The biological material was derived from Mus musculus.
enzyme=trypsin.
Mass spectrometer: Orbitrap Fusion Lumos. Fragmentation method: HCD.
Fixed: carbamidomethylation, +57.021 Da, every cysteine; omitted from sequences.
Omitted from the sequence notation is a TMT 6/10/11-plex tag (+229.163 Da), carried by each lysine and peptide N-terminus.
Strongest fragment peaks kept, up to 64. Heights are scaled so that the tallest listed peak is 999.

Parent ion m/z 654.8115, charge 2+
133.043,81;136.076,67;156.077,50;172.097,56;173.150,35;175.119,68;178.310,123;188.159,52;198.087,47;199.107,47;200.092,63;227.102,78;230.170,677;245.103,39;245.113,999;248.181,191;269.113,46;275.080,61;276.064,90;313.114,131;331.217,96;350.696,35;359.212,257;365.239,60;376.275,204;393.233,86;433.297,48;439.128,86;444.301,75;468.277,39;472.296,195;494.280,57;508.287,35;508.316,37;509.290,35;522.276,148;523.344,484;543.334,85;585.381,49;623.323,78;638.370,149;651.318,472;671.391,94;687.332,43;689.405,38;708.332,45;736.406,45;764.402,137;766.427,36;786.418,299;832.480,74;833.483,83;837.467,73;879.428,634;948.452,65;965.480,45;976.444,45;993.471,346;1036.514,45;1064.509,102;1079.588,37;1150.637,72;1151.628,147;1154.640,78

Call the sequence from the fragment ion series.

The precursor's neutral mass is 1307.608 Da, given m/z 654.8115 and charge 2+.

b ions in order from the N-terminus, measured from a proton (1.007):
b1 393.233: +392.226 = Y with the terminal +229.16
b2 522.276: +129.043 = E
b3 651.318: +129.042 = E
b4 764.402: +113.084 = L/I
b5 879.428: +115.026 = D
b6 993.471: +114.043 = N
b7 1064.509: +71.038 = A
The last b ion falls 226.10 short of MH+ minus water, which corresponds to a mass that would fit E + P

Result: YEELDNA(226.10 Da), incomplete where a mass is shown. Each L may be isoleucine.

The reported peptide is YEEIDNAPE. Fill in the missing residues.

226.10 = PE (calculated 226.095)
Calculated mass 1307.608 Da; observed 1307.608 Da.

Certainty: near certain
Ions assigned: imm Y at 136.076, y2-18 at 227.102, whole tag at 230.170, y2 at 245.113, a1 at 365.239, b1 at 393.233, a2 at 494.280, b2 at 522.276, a3 at 623.323, b3 at 651.318, a4 at 736.406, b4 at 764.402, b5 at 879.428, a6 at 965.480, b6-17 at 976.444, b6 at 993.471, a7 at 1036.514, b7 at 1064.509